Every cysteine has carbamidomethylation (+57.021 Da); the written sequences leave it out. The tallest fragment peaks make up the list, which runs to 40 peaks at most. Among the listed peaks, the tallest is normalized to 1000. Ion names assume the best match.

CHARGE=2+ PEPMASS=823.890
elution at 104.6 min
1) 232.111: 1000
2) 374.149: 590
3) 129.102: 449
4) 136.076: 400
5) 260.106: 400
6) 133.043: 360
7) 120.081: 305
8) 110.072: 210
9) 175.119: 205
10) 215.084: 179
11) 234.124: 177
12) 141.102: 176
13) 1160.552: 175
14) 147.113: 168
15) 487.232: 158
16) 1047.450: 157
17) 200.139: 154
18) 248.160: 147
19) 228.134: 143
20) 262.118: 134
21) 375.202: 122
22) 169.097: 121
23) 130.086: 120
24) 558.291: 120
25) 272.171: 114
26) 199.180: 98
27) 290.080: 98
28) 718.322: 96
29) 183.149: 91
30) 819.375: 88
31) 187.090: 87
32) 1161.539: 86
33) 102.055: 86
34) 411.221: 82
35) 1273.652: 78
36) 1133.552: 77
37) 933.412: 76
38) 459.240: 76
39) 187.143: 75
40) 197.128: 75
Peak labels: 147.113 (y1 +K), 248.160 (y2 +T), 411.221 (y3 +Y), 558.291 (y4 +F), 718.322 (y5 +C), 819.375 (y6 +T), 933.412 (y7 +N), 1047.450 (y8 +N), 260.106 (b2 +CV), 374.149 (b3 +N), 487.232 (b4 +L), 129.102 (y1-H2O), 130.086 (y1-NH3), 133.043 (a1), 232.111 (a2), 459.240 (a4), 200.139 (internal NL-CO), 228.134 (internal NL), 120.081 (immonium F), 136.076 (immonium Y)
ID: CVNLINNTCFYTK [confident, 99%]
PTMs: only the fixed ones | Elemental formula: C71H111N19O22S2 | Calculated monoisotopic mass: 1645.7592 Da | Intensity explained: 67% | Backbone bonds with an ion: 11 of 12 | Protein match: Ran-binding protein 9 (RANBP9, Q96S59) | Position in protein: 284-296 | Taxon: Homo sapiens | Precursor neutral mass: 1645.765 Da | Order not shown by the fragments: C1-V2

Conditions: The sample material stems from Homo sapiens. Sample conditions: strain: ZR-75-1; material: cultured breast cancer cells; health: breast carcinoma cell line; method: label-free LC-MS/MS, Q Exactive. Frag. method: HCD.